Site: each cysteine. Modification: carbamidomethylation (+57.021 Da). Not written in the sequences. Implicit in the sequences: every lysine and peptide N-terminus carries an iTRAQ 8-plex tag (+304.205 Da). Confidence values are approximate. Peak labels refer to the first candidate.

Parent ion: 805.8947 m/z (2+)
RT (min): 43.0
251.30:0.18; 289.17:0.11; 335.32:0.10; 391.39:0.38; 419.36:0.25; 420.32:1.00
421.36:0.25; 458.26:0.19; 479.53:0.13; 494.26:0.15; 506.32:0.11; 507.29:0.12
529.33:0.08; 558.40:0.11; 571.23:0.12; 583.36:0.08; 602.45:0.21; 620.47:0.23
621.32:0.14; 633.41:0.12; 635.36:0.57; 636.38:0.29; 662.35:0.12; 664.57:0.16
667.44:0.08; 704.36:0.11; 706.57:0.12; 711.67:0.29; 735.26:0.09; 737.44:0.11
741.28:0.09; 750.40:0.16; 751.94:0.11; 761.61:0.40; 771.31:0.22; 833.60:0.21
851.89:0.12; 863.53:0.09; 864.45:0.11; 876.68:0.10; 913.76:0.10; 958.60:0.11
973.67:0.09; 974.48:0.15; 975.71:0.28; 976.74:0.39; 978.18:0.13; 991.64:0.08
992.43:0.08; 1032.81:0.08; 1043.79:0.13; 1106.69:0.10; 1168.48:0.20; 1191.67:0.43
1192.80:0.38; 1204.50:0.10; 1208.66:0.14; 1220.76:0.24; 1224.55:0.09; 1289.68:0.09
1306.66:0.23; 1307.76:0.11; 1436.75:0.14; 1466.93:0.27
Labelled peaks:
* 391.39 = y3
* 420.32 = b1
* 421.36 = b1 isotope
* 506.32 = y4
* 507.29 = b2
* 602.45 = b3-H2O
* 620.47 = b3
* 635.36 = y5
* 636.38 = y5 isotope
* 750.40 = y6
* 833.60 = a5
* 863.53 = y7
* 958.60 = b6-H2O
* 974.48 = y8-NH3
* 976.74 = b6
* 991.64 = y8
* 1191.67 = y10
* 1192.80 = y10 isotope
* 1220.76 = b8
* 1289.68 = b9-H2O
* 1436.75 = b10
Shortlist:
1. DSIQLDEDSER 99%
PTMs: only the fixed ones; Chemical formula: C58[13C]7H107N18[15N]O28; Theoretical neutral mass: 1609.7738 Da; Explained intensity: 48%; Cleavages seen: 9 of 10; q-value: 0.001; Precursor neutral mass: 1609.775 Da; Residues whose order the peaks leave open: S9-E10

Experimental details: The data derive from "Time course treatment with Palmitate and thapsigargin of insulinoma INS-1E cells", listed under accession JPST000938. Organism of origin: Rattus rattus. Sample conditions: material: INS-1E insulinoma cells; strain: INS-1E. Proteins were digested with trypsin. MS instrument: LTQ Orbitrap Velos | fragmentation: CID. Fragments were measured at unit resolution, so match them within 0.5 m/z.